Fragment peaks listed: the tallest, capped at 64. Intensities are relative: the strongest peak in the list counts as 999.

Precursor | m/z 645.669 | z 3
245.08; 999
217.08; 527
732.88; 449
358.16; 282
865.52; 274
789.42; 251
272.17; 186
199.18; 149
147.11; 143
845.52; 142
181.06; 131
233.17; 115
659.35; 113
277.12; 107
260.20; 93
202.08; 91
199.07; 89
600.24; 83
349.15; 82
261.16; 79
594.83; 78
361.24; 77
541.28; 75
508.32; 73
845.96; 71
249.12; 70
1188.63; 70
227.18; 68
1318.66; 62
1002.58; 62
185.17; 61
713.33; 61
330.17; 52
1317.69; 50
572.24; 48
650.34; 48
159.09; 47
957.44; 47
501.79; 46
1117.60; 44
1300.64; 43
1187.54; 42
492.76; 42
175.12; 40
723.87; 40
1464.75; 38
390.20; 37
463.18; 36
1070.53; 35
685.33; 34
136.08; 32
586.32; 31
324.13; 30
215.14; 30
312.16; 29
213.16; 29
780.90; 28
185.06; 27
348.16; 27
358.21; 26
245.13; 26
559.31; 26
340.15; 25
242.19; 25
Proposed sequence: DEIIFEADHPFIFTLK - 0.99
Explained intensity: 75%; Source protein: Serpin domain-containing protein (PSYICH_LOCUS9422, A0A9P0D215); Position in protein: 409-424; Species: Psylliodes chrysocephalus
Fragment assignments: y1 (147.11) | y2 (260.20) | y3 (361.24) | y4 (508.32) | y7 (865.52) | y8 (1002.58) | y8++ (501.79) | y9 (1117.60) | y9++ (559.31) | y10 (1188.63) | y10++ (594.83) | y11 (1317.69) | y11++ (659.35) | y12 (1464.75) | y12++ (732.88) | y13++ (789.42) | y14++ (845.96) | b2 (245.08) | b3 (358.16) | y2-H2O (242.19) | y11-H2O++ (650.34) | y12-H2O++ (723.87) | y13-NH3++ (780.90) | b3-H2O (340.15) | a2 (217.08) | a3 (330.17) | II-CO internal (199.18) | TL internal (215.14) | II internal (227.18) | IF-CO internal (233.17) | PF internal (245.13) | FT internal (249.12) | IF internal (261.16) | FE internal (277.12) | ADH internal (324.13) | FEA internal (348.16) | PFI internal (358.21) | IFE internal (390.20) | FEAD internal (463.18)

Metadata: Species sampled: Psylliodes chrysocephalus. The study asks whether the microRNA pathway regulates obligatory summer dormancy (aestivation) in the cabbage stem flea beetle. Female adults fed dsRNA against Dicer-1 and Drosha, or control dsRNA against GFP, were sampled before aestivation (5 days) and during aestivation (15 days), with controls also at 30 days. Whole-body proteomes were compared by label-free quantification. The sample: material: whole body, adult females (pool of 4). Digestion enzyme: trypsin. MS instrument: Q Exactive | fragmentation: HCD.